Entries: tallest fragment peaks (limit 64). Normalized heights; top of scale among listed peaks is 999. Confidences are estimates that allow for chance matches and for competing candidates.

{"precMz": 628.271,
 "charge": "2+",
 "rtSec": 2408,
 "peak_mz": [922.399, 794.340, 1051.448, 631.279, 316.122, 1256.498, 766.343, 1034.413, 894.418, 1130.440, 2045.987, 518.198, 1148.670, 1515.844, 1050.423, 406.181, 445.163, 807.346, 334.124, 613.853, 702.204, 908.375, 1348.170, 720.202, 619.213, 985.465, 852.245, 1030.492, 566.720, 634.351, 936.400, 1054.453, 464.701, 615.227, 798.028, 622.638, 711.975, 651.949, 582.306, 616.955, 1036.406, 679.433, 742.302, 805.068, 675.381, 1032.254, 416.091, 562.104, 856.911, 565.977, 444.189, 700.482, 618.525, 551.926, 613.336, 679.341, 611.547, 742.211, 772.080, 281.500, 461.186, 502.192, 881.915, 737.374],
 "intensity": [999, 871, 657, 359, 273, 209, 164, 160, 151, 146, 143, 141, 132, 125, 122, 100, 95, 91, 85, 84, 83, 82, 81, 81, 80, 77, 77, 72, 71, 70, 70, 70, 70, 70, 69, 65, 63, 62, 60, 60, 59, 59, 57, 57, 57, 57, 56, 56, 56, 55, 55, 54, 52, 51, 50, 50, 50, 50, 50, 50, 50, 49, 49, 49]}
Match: DMRDLYQEW [99%]
Formula: C55H78N14O18S
Intensity explained: 48%
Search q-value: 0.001
Precursor neutral mass: 1254.527 Da
Order not shown by the fragments: D1-D4
Fragment annotation: b7 at 922.399, b6 at 794.340, b8 at 1051.448, b5 at 631.279, y2-H2O at 316.122, a6 at 766.343, b8-NH3 at 1034.413, b4 at 518.198, y3-NH3 at 445.163, y3-H2O at 444.189

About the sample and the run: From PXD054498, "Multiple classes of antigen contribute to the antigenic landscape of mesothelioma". Organism of origin: Homo sapiens. The peptides under study were measured in the absence of a protease digestion step. Acquisition instrument: Bruker Daltonics timsTOF series.